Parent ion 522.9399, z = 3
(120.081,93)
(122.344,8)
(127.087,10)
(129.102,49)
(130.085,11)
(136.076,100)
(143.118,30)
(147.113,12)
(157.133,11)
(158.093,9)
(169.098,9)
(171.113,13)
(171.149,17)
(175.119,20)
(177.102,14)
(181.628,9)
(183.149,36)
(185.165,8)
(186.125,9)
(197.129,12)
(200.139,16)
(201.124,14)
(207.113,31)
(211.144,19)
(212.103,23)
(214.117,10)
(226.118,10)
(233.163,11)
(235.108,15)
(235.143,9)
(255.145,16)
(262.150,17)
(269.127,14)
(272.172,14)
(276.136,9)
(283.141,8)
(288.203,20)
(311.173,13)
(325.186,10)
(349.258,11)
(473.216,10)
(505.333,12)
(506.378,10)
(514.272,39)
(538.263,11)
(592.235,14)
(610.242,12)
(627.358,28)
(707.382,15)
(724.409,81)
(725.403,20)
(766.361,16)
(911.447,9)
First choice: GGPNFEQLPINQPR
Assignment confidence: 99%
Bonds covered: 7 of 13
Precursor neutral mass: 1565.798 Da
Marked peaks: 120.081 = imm F, 158.093 = y1-17, 175.119 = y1, 212.103 = b3, 255.145 = y2-17, 269.127 = int GPN, 272.172 = y2, 325.186 = int PIN, 473.216 = b5, 514.272 = y4, 627.358 = y5, 707.382 = y6-17, 724.409 = y6

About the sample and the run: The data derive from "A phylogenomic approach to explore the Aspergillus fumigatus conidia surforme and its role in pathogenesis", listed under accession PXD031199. The peptides result from digestion with trypsin. Acquisition was done on Q Exactive HF.